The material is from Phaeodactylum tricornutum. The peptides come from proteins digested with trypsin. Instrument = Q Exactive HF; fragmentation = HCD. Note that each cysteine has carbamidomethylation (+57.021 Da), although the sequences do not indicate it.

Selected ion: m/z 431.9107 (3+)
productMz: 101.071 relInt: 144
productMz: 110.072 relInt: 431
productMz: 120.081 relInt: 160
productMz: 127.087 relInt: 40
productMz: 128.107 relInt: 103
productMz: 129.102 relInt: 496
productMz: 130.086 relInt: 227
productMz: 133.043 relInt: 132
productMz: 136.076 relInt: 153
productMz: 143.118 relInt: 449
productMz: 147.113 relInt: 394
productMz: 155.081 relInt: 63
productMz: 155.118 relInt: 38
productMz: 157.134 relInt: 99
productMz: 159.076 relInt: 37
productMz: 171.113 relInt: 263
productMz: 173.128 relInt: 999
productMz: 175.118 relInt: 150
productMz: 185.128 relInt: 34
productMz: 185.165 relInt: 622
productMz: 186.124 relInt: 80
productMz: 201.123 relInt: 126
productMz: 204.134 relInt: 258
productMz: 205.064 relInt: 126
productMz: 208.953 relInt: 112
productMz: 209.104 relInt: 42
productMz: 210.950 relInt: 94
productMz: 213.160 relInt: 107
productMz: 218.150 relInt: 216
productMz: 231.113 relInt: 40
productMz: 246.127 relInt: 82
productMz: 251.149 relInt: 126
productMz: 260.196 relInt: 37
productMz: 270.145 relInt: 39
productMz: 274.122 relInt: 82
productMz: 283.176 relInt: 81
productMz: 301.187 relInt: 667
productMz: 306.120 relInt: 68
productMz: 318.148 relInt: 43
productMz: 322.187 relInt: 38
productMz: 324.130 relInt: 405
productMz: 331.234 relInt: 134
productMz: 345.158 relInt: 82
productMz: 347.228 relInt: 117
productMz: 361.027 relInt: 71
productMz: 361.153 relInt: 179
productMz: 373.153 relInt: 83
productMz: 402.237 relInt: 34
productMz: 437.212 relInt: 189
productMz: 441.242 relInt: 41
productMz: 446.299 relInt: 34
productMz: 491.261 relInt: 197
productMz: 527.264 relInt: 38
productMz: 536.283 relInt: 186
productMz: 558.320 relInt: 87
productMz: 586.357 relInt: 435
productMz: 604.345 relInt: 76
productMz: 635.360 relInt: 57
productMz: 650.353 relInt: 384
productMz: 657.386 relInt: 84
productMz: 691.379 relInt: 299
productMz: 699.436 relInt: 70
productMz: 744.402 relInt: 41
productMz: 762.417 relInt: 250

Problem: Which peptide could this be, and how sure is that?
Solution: TVDAHLVVGTPGK
Est. probability: 0.99

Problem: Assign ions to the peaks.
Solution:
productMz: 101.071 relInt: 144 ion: n/a
productMz: 110.072 relInt: 431 ion: Imm-H
productMz: 120.081 relInt: 160 ion: n/a
productMz: 127.087 relInt: 40 ion: n/a
productMz: 128.107 relInt: 103 ion: n/a
productMz: 129.102 relInt: 496 ion: y1-H2O
productMz: 130.086 relInt: 227 ion: y1-NH3
productMz: 133.043 relInt: 132 ion: n/a
productMz: 136.076 relInt: 153 ion: n/a
productMz: 143.118 relInt: 449 ion: n/a
productMz: 147.113 relInt: 394 ion: y1
productMz: 155.081 relInt: 63 ion: n/a
productMz: 155.118 relInt: 38 ion: n/a
productMz: 157.134 relInt: 99 ion: n/a
productMz: 159.076 relInt: 37 ion: n/a
productMz: 171.113 relInt: 263 ion: n/a
productMz: 173.128 relInt: 999 ion: a2
productMz: 175.118 relInt: 150 ion: n/a
productMz: 185.128 relInt: 34 ion: n/a
productMz: 185.165 relInt: 622 ion: n/a
productMz: 186.124 relInt: 80 ion: y2-H2O
productMz: 201.123 relInt: 126 ion: b2
productMz: 204.134 relInt: 258 ion: y2
productMz: 205.064 relInt: 126 ion: n/a
productMz: 208.953 relInt: 112 ion: n/a
productMz: 209.104 relInt: 42 ion: n/a
productMz: 210.950 relInt: 94 ion: n/a
productMz: 213.160 relInt: 107 ion: n/a
productMz: 218.150 relInt: 216 ion: n/a
productMz: 231.113 relInt: 40 ion: n/a
productMz: 246.127 relInt: 82 ion: n/a
productMz: 251.149 relInt: 126 ion: n/a
productMz: 260.196 relInt: 37 ion: n/a
productMz: 270.145 relInt: 39 ion: n/a
productMz: 274.122 relInt: 82 ion: n/a
productMz: 283.176 relInt: 81 ion: y3-H2O
productMz: 301.187 relInt: 667 ion: y3
productMz: 306.120 relInt: 68 ion: n/a
productMz: 318.148 relInt: 43 ion: n/a
productMz: 322.187 relInt: 38 ion: AHL internal
productMz: 324.130 relInt: 405 ion: DAH internal
productMz: 331.234 relInt: 134 ion: n/a
productMz: 345.158 relInt: 82 ion: n/a
productMz: 347.228 relInt: 117 ion: n/a
productMz: 361.027 relInt: 71 ion: n/a
productMz: 361.153 relInt: 179 ion: n/a
productMz: 373.153 relInt: 83 ion: n/a
productMz: 402.237 relInt: 34 ion: y4
productMz: 437.212 relInt: 189 ion: DAHL internal
productMz: 441.242 relInt: 41 ion: y5-H2O
productMz: 446.299 relInt: 34 ion: n/a
productMz: 491.261 relInt: 197 ion: n/a
productMz: 527.264 relInt: 38 ion: n/a
productMz: 536.283 relInt: 186 ion: n/a
productMz: 558.320 relInt: 87 ion: y6
productMz: 586.357 relInt: 435 ion: n/a
productMz: 604.345 relInt: 76 ion: n/a
productMz: 635.360 relInt: 57 ion: n/a
productMz: 650.353 relInt: 384 ion: n/a
productMz: 657.386 relInt: 84 ion: y7
productMz: 691.379 relInt: 299 ion: n/a
productMz: 699.436 relInt: 70 ion: n/a
productMz: 744.402 relInt: 41 ion: n/a
productMz: 762.417 relInt: 250 ion: n/a

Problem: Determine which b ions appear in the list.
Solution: b2.